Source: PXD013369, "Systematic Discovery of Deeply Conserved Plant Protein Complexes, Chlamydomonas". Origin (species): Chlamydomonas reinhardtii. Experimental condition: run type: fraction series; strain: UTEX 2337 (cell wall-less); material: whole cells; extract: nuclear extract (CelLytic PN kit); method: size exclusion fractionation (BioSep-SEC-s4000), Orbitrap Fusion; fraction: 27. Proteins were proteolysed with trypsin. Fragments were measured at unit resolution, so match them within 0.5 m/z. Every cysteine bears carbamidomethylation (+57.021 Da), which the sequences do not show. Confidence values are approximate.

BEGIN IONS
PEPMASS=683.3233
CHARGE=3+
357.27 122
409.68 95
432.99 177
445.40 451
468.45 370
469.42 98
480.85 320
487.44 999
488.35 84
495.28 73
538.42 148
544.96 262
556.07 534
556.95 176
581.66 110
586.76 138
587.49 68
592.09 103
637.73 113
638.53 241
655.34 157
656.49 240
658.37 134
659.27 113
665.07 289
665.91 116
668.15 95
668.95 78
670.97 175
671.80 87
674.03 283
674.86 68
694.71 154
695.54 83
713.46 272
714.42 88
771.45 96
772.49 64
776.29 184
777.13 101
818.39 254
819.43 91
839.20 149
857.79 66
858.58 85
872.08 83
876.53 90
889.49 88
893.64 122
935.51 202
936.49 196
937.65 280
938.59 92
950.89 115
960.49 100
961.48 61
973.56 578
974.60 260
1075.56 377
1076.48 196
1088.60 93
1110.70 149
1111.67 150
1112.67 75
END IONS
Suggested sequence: HMDLSAYAADPYPNDLVR (prob. 99%)
Mods: none; Theoretical neutral mass: 2046.9469 Da; Explained intensity: 48%; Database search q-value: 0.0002; Species: Chlamydomonas reinhardtii; Order not fixed by the main ion series: H1-A6, P13-V17
Fragment matches:
357.27 → y6++
409.68 → b7++
445.40 → b8++
480.85 → b9++
487.44 → y8++
538.42 → b10++
544.96 → y9++
586.76 → b11++
655.34 → b6
713.46 → y6
714.42 → y6 isotope
818.39 → b7
819.43 → b7 isotope
876.53 → y7
889.49 → b8
937.65 → b17++
960.49 → b9
961.48 → b9 isotope
973.56 → y8
974.60 → y8 isotope
1075.56 → b10
1076.48 → b10 isotope
1088.60 → y9